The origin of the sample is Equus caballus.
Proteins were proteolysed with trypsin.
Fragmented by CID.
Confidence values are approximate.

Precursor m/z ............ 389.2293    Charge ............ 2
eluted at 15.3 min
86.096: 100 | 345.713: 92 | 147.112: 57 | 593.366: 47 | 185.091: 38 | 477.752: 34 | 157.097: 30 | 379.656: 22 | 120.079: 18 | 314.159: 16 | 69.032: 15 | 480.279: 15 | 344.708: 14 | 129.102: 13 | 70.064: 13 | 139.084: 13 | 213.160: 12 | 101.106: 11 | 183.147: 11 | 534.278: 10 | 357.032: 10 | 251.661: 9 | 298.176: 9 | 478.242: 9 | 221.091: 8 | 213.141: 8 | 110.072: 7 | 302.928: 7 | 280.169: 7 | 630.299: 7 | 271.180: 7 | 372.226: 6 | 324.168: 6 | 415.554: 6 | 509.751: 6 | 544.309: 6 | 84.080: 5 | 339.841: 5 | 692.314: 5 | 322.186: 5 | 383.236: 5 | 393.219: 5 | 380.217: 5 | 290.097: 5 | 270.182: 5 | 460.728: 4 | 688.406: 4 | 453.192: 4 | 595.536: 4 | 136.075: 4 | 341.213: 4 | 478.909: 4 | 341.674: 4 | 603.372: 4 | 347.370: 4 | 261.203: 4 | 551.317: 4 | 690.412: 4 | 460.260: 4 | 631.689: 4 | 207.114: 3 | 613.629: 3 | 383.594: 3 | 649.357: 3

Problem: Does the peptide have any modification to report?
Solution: The answer is no.

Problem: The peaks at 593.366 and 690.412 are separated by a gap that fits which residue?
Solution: The gap is 97.046, which matches proline (P), residue mass 97.053.

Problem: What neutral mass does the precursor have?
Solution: It comes to 776.444 Da, via (m/z − 1.00728) × 2.

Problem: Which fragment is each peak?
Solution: {"imm P": 70.06, "imm K-NH3": 84.08, "imm L/I": 86.10, "imm K": 101.11, "y1-H2O+": 129.10, "imm Y": 136.08, "y1+": 147.11, "a2+": 157.10, "b2+": 185.09, "internal GY": 221.09, "a3+": 270.18, "b3-H2O+": 280.17, "b3+": 298.18, "y6++": 345.71, "p-H2O++": 380.22, "y4+": 480.28, "internal PIGYL": 544.31, "y5+": 593.37, "y6+": 690.41}

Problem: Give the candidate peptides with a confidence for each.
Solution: {"SPIGYLK": 0.85, "none of these": 0.15}

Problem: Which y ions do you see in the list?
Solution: y1, y4, y5 and y6.

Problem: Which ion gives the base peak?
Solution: The peak at m/z 86.096 is imm L/I: the immonium ion of leucine or isoleucine.

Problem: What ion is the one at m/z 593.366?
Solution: Peak at m/z 593.366, assigned y5+: the last 5 residues (IGYLK), charge 1+.

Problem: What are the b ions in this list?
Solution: b2 and b3.